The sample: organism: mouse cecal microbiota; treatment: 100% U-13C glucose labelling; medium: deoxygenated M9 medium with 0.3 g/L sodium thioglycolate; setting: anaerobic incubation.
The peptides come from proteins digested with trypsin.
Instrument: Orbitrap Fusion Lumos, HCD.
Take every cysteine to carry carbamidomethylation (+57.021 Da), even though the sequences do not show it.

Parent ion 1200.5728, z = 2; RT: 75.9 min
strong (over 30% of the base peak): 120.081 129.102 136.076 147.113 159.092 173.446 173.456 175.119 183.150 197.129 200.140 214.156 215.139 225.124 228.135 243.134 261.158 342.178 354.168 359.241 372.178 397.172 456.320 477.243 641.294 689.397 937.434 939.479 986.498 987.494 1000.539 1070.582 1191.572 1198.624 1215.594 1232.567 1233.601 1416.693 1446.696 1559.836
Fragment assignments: 175.12 -> y1 +R, 359.24 -> y3 +AL, 986.50 -> y8, 1232.57 -> y10 +MD, 1446.70 -> y12 +TI, 937.43 -> y17^2, 225.12 -> b2-17, 397.17 -> b4-17, 214.16 -> a2, 1191.57 -> precursor-18^2, 228.14 -> GLG internal, 136.08 -> imm(Y), 987.49 -> y8 isotope
Proposed peptides:
1. QLDGLGPSGETIMDYSVYDALR	fairly confident
Modified residues: none | Elemental formula: C104H162N26O37S | Theoretical neutral mass: 2399.1315 Da | Precursor error: -0.2 ppm | Backbone bonds with an ion: 6 of 21 | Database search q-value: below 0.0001 | Measured neutral mass: 2399.131 Da